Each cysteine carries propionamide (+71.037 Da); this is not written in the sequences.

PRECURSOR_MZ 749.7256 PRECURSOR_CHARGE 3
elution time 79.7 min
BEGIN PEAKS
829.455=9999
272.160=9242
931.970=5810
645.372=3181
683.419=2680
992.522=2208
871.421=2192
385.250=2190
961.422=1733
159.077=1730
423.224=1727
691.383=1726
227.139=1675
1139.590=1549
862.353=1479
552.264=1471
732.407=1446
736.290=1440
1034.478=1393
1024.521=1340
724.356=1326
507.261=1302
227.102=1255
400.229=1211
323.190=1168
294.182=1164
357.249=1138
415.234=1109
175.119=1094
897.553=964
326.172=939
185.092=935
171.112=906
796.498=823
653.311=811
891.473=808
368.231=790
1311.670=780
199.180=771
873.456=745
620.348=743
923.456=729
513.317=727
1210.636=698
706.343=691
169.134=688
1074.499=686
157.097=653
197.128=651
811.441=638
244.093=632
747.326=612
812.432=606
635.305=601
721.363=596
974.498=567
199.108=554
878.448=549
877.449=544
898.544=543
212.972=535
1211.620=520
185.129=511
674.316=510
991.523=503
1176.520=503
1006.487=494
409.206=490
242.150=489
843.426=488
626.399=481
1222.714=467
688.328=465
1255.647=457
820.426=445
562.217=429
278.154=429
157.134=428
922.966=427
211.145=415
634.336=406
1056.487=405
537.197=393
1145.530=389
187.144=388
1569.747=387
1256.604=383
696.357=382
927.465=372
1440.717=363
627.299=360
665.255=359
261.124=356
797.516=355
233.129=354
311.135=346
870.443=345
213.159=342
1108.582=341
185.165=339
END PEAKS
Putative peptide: SALIPPVEETAFYPSPYPIR
Match confidence: confident
Other candidates: n/a
Modifications: none | Elemental formula: C107H159N23O30 | Calculated mass: 2246.1623 Da | Backbone bonds with an ion: 13 of 19 | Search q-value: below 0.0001 | Protein match: Presenilin-associated rhomboid-like protein, mitochondrial (PARL, Q2KHV4) | Neutral mass: 2246.155 Da
Fragment assignments: 157.097: internal PS-CO; 159.077: b2; 169.134: internal PV-CO; 175.119: y1; 185.092: internal PS; 197.128: internal PV; 211.145: internal IP; 233.129: internal YP-CO; 261.124: internal YP; 272.160: b3; 294.182: internal PPV; 323.190: y5²⁺; 326.172: internal PVE; 357.249: a4; 368.231: y3-NH3; 385.250: b4; 415.234: y7²⁺; 423.224: internal PPVE; 552.264: internal PPVEE; 627.299: internal PVEETA; 645.372: y5; 653.311: internal PPVEET; 732.407: y6; 811.441: y7-H2O; 812.432: y7-NH3; 829.455: y7; 922.966: y16-H2O²⁺; 923.456: y16-NH3²⁺; 931.970: y16²⁺; 974.498: y8-H2O; 992.522: y8; 1108.582: b11; 1139.590: y9; 1210.636: y10; 1255.647: b12; 1311.670: y11; 1440.717: y12; 1569.747: y13
Likely also present: IAHAEAQVGFPEVTLGILPGAR/3 at m/z 749.41, with 185.129: b2; 400.229: y4; 513.317: y5; 626.399: y6; 683.419: y7; 721.363: b7; 877.449: b9; 897.553: y9; 1024.521: b10; 1222.714: y12

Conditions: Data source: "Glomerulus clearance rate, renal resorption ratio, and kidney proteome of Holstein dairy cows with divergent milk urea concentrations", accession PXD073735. Organism of origin: Bos taurus. Sample conditions: strain: German Holstein; material: kidney cortex and medulla; medium: total mixed ration, 15% crude protein. Peptides were produced with trypsin as the protease. Instrument | Q Exactive HF.